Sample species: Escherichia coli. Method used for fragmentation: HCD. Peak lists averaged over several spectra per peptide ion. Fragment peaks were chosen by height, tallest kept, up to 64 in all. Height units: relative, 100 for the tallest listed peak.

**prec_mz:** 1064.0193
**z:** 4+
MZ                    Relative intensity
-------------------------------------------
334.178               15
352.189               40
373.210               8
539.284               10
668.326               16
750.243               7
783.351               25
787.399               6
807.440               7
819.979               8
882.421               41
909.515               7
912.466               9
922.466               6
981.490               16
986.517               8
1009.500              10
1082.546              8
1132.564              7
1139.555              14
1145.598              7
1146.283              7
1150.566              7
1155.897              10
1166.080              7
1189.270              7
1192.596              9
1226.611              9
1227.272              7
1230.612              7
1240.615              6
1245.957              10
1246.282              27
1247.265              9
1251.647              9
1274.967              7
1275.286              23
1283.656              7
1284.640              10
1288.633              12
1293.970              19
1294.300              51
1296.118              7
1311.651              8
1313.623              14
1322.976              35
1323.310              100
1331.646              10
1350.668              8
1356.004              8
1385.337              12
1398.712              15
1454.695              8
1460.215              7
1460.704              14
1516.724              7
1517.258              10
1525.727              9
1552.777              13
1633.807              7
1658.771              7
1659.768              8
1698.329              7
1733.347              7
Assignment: VSVSGSGN(+0.98)VAQYAIEKAMEFGARVITASDSSGTVVDESGFTK
Assignment confidence: 98%
Runners-up: n/a
PTMs: deamidation on N8 | Chemical formula: C182H290N48O67S | Theoretical neutral mass: 4252.0482 Da | Protein's organism: Escherichia coli | Order not shown by the fragments: S2-V3, N8-V9, A10-Q11, Y12-A13, E15-K16, F20-I25, T26-D29, S38-K42
Ions assigned: 373.210 b4 | 539.284 y5 | 668.326 y6 | 783.351 y7 | 787.399 b16-H2O++ | 882.421 y8 | 981.490 y9 | 1082.546 y10 | 1139.555 y11 | 1155.897 y33+++ | 1166.080 y23++ | 1226.611 y12 | 1227.272 y35+++ | 1230.612 y24++ | 1246.282 y36+++ | 1275.286 y37+++ | 1283.656 b25++ | 1294.300 y38+++ | 1296.118 y25++ | 1313.623 y13 | 1323.310 y39+++ | 1331.646 y26++ | 1385.337 y41+++ | 1460.215 y28++ | 1460.704 y28++ 13C | 1516.724 y29++ | 1633.807 y31++ | 1733.347 y33++